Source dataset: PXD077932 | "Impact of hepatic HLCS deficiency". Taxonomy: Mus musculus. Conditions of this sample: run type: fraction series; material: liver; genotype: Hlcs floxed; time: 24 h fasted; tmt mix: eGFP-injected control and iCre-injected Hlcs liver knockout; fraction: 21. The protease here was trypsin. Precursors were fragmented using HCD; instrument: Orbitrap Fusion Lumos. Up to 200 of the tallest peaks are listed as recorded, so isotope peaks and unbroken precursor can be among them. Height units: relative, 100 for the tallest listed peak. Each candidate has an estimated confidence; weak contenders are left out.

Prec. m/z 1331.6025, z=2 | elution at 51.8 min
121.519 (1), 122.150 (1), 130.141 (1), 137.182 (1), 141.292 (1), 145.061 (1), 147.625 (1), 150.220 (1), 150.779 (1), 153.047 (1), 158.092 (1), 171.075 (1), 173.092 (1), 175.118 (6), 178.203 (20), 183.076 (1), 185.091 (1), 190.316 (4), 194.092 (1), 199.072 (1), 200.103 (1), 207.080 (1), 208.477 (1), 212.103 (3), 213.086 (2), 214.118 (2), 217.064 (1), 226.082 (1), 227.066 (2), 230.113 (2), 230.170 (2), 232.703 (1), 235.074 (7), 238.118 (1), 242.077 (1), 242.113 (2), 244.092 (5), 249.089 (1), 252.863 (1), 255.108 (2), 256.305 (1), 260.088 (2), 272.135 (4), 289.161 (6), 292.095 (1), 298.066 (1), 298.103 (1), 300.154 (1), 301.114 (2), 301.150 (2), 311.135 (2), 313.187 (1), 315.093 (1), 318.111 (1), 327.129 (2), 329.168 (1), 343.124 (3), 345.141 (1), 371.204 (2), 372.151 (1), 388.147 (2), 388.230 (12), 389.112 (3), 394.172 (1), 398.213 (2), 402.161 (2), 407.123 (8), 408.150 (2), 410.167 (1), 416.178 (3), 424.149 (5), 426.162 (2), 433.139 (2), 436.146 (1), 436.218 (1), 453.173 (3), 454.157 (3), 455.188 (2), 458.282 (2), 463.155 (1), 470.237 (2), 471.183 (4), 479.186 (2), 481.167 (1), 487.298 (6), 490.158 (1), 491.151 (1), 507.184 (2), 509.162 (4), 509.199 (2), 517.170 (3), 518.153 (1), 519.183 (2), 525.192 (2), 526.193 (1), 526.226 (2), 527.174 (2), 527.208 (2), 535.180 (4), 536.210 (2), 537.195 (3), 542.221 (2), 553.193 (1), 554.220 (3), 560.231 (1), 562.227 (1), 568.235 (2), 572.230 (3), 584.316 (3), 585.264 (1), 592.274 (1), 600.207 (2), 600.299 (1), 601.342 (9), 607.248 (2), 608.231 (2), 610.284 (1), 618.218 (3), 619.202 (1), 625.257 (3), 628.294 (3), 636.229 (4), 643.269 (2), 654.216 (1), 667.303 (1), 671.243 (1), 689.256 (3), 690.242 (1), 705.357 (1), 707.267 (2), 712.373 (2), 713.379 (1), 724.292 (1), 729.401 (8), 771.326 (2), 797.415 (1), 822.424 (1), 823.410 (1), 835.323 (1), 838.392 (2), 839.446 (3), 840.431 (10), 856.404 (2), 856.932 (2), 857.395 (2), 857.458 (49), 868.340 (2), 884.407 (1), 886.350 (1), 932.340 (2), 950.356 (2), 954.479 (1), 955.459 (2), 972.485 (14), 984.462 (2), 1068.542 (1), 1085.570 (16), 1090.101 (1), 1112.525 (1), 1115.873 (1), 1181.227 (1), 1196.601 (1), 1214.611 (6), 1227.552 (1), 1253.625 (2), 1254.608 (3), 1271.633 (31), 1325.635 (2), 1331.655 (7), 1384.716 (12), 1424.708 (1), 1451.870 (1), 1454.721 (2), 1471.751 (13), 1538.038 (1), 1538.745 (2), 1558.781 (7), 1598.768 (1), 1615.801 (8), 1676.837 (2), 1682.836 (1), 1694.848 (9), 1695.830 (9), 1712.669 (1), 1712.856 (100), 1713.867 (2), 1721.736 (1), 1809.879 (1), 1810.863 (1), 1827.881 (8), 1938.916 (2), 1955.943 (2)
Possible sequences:
* M(+15.99)SGDQTAQDPGSSLGELDQQNVVNR (confidence 99%)
Chemical formula: C105H172N34O45S
Cleavages seen: 23 of 24
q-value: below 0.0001
Fragment matches: 1712.856 is y16, 857.458 is y7, 1271.633 is y11, 1085.570 is y9, 972.485 is y8, 1471.751 is y13, 1384.716 is y12, 388.230 is y3, 840.431 is y7-NH3, 1695.830 is y16-NH3, 601.342 is y5, 1694.848 is y16-H2O, 407.123 is b4, 1827.881 is y17, 729.401 is y6, 1615.801 is y15, 1558.781 is y14, 235.074 is b2, 175.118 is y1, 487.298 is y4, 289.161 is y2, 1214.611 is y10, 244.092 is internal DQ, 471.183 is b5-CH4SO, 272.135 is y2-NH3, 535.180 is b5, 636.229 is b6, 517.170 is b5-H2O, 1254.608 is y11-NH3, 343.124 is b4-CH4SO, 689.256 is b7-H2O, 618.218 is b6-H2O, 584.316 is y5-NH3, 212.103 is internal QT-H2O, 389.112 is b4-H2O, 572.230 is b6-CH4SO, 416.178 is internal DQTA, 643.269 is b7-CH4SO, 1955.943 is y18, 1938.916 is y18-NH3, 1253.625 is y11-H2O, 950.356 is b9, 608.231 is a6, 932.340 is b9-H2O, 301.114 is internal GDQ, 260.088 is internal SGD, 301.150 is internal QTA, 388.147 is internal SGDQ, 242.113 is internal PGS, 371.204 is y3-NH3, 327.129 is internal DQT-H2O, 771.326 is b8-CH4SO, 712.373 is y6-NH3, 230.113 is internal QT, 856.932 is y16 2+, 213.086 is internal DP, 402.161 is internal GDQT, 955.459 is y8-NH3, 507.184 is a5, 707.267 is b7, 214.118 is internal NV, 1713.867 is y16 M+1, 470.237 is internal QQNV, 1454.721 is y13-NH3, 200.103 is internal AQ, 886.350 is b9-CH4SO, 835.323 is b8, 1068.542 is y9-NH3, 1598.768 is y15-NH3, 242.077 is internal SGD-H2O, 518.153 is b5-NH3, 292.095 is b3, 300.154 is internal LGE, 185.091 is internal DP-CO, 1196.601 is y10-H2O, 173.092 is internal TA, 619.202 is b6-NH3, 345.141 is internal DQT, 1809.879 is y17-H2O, 158.092 is y1-NH3, 207.080 is a2, 690.242 is b7-NH3, 954.479 is y8-H2O, 713.379 is y6-NH3 M+1, 171.075 is b2-CH4SO, 372.151 is internal DQQ, 313.187 is internal NVV, 130.141 is reporter, 145.061 is internal SG, 217.064 is b2-H2O